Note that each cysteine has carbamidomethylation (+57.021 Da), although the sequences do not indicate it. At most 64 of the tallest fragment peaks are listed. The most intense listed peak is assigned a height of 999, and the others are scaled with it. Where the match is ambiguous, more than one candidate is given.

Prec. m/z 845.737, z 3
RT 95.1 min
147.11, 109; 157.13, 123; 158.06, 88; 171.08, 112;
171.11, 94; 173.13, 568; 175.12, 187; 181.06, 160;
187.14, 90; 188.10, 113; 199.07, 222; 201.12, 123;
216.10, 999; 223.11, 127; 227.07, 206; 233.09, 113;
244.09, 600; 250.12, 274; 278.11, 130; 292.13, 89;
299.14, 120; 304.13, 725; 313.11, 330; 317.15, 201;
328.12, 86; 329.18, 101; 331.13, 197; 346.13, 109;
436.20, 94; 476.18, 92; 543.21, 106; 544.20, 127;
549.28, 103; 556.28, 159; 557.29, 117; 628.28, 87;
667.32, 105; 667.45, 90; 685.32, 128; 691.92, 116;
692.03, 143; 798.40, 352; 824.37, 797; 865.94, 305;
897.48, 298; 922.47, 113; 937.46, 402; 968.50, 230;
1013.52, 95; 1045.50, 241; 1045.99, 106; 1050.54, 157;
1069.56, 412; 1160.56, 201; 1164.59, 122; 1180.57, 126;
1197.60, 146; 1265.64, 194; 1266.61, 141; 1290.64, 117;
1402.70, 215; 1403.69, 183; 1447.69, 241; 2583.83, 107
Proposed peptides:
#1 TNTEDMLSQLHTNLLGSMLTCR (prob. 99%)
Chemical formula: C103H175N31O37S3; Calculated monoisotopic mass: 2534.1927 Da; Matched intensity: 36%; Bond coverage: 13 of 21; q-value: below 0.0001; From protein: 3-oxoacyl-[acyl-carrier-protein] reductase (CBR4, A4IFA7); Order not fixed by the main ion series: T1-N2, E4-M6, S8-L10, G16-M18, T20-C21
Peak identities: 175.12 = y1+, 188.10 = a2+, 199.07 = b2-NH3+, 216.10 = b2+, 299.14 = b3-H2O+, 317.15 = b3+, 329.18 = LSQ internal, 436.20 = y3+, 543.21 = b5-H2O+, 549.28 = y4+, 824.37 = y7+, 865.94 = y15++, 922.47 = y16++, 937.46 = y8+, 1050.54 = y9+, 1160.56 = y20++, 1164.59 = y10+, 1265.64 = y11+, 1402.70 = y12+
Likely also present: DQSYQTAVLEDFFK, 2+, precursor 845.90. Ions: 147.11 = y1+, 244.09 = b2+, 331.13 = b3+, 556.28 = y4+, 685.32 = y5+, 798.40 = y6+, 897.48 = y7+, 1069.56 = y9+

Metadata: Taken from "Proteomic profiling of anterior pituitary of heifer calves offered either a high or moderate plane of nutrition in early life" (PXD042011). organism=Bos taurus. Experimental condition: material: anterior pituitary; treatment: high plane of nutrition; time: 21 weeks of age. Protein cleavage by trypsin. The peptide ions were fragmented by HCD; the mass spectrometer was Q Exactive HF.